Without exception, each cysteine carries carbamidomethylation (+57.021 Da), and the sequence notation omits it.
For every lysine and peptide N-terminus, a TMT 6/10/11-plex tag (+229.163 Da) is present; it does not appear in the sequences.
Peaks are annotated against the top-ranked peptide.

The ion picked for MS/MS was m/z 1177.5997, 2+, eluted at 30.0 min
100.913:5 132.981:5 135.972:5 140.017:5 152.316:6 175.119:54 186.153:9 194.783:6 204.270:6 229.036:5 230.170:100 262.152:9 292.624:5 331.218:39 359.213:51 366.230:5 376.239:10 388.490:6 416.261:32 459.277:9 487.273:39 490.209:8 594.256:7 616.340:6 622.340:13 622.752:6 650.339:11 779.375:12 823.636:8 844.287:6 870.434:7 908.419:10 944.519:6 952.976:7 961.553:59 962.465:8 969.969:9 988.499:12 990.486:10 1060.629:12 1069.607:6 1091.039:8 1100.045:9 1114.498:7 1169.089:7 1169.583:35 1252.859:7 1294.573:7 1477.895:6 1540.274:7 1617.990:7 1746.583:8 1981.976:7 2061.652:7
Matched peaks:
ion	m/z
y1+	175.119
y3+	416.261
y5+	616.340
y7+	1060.629
b1+	359.213
b2+	487.273
b3+	650.339
b4+	779.375
b5+	908.419
b8+	1294.573
b12++	969.969
a1+	331.218
a2+	459.277
a3+	622.340
parent-NH3++	1169.089
cleaved tag	230.170
Potential peptides: {"EQYEEEQESKAELQR": "high, 99%"}
Mods: only the fixed ones
Elemental formula: C94[13C]8H162N24[15N]2O37
Explained intensity: 54%
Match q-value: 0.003
Species: Mus musculus
Measured neutral mass: 2353.185 Da
Order taken from the database: E6-E8, S9-K10, A11-E12, L13-Q14

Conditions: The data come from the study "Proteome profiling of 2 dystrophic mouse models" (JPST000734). Organism of origin: Mus musculus. Experimental condition: strain: C57BL/6 background; material: tibialis anterior muscle; health: mixed: healthy and Duchenne muscular dystrophy models; time: 16 weeks of age; multiplexed genotypes: wild type, mdx, mdx52 (3 mice each); fraction: IEF fraction 31. The proteins had been digested by trypsin. Measured on Q Exactive (HCD).